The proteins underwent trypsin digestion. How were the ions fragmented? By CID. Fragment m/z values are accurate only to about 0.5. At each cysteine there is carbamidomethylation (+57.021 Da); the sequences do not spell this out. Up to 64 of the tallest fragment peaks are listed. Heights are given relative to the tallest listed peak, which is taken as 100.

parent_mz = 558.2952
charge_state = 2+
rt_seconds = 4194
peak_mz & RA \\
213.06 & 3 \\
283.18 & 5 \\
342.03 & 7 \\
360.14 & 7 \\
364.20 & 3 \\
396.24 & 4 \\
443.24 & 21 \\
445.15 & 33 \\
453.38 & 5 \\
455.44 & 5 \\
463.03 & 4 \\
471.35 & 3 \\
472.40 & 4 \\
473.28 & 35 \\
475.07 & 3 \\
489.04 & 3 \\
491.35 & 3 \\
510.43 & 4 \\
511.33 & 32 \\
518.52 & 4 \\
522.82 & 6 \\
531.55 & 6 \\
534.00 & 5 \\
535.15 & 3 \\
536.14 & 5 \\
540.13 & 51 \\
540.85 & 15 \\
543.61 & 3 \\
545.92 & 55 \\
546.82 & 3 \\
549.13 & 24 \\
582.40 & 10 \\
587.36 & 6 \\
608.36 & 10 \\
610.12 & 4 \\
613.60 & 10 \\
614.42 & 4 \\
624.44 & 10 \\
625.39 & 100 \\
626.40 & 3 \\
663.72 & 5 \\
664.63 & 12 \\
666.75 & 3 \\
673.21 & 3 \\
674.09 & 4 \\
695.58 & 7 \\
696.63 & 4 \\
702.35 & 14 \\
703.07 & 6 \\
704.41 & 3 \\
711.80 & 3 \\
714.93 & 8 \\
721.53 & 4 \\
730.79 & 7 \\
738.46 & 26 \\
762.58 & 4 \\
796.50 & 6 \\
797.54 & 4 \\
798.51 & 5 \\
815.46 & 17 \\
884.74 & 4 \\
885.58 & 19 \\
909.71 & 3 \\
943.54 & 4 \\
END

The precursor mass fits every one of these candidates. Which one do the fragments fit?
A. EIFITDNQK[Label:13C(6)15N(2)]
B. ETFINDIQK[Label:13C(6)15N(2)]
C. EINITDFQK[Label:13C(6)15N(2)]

ETFINDIQK[Label:13C(6)15N(2)], candidate B. b and y ions matched in the spectrum: 3 for A, 8 for B and 1 for C.

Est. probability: 99%
Peak assignments: 283.18 = y2+ +QK[Label:13C(6)15N(2)], 396.24 = y3+ +I, 511.33 = y4+ +D, 625.39 = y5+ +N, 738.46 = y6+ +I, 885.58 = y7+ +F, 443.24 = y7++, 491.35 = b4+, 608.36 = y5-NH3+, 721.53 = y6-NH3+, 213.06 = b2-H2O+, 360.14 = b3-H2O+, 473.28 = b4-H2O+, 587.36 = b5-H2O+, 702.35 = b6-H2O+, 815.46 = b7-H2O+, 943.54 = b8-H2O+, 549.13 = precursor-H2O++, 626.40 = y5+ M+1